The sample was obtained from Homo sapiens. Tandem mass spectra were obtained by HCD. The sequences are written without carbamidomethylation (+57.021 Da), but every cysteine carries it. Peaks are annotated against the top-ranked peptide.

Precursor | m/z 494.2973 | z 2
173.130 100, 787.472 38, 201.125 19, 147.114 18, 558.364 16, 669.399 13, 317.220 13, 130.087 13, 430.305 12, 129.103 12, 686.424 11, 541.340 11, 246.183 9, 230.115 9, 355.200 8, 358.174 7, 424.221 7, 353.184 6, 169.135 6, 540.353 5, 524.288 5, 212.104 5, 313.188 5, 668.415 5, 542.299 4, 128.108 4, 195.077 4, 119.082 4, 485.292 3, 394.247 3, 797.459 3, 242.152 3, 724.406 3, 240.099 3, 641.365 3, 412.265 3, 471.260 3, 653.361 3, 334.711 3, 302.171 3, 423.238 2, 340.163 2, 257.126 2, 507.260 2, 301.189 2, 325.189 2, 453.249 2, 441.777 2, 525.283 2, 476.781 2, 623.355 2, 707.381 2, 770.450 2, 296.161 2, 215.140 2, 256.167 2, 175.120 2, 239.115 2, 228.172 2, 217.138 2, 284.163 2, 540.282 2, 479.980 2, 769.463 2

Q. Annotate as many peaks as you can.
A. {"147.11": "y1", "246.18": "y2", "317.22": "y3", "430.31": "y4", "558.36": "y5", "686.42": "y6", "787.47": "y7", "201.13": "b2", "302.17": "b3", "129.10": "y1-H2O", "130.09": "y1-NH3", "228.17": "y2-H2O", "541.34": "y5-NH3", "669.40": "y6-NH3", "769.46": "y7-H2O", "770.45": "y7-NH3", "441.78": "y8-H2O^2+", "284.16": "b3-H2O", "540.28": "b5-H2O", "653.36": "b6-H2O", "724.41": "b7-H2O", "173.13": "a2", "485.29": "p-H2O^2+", "212.10": "internal TQ-H2O", "215.14": "internal LT", "230.12": "internal TQ", "242.15": "internal QL", "257.13": "internal QQ", "313.19": "internal QLA", "340.16": "internal TQQ-H2O", "358.17": "internal TQQ", "471.26": "internal LTQQ"}

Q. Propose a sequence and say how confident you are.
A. SLTQQLAVK
Confidence: 0.99
Could also be: n/a

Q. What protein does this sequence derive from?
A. Transcription factor SOX-5 (SOX5, P35711), residues 503 to 511.

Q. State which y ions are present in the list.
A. y1, y2, y3, y4, y5, y6 and y7.

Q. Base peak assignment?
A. Peak m/z 173.130 -> a2: the first 2 residues (SL), charge 1+, minus CO.

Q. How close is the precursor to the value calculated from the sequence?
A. By calculation the m/z is 494.2953, which means an error of +4.0 ppm.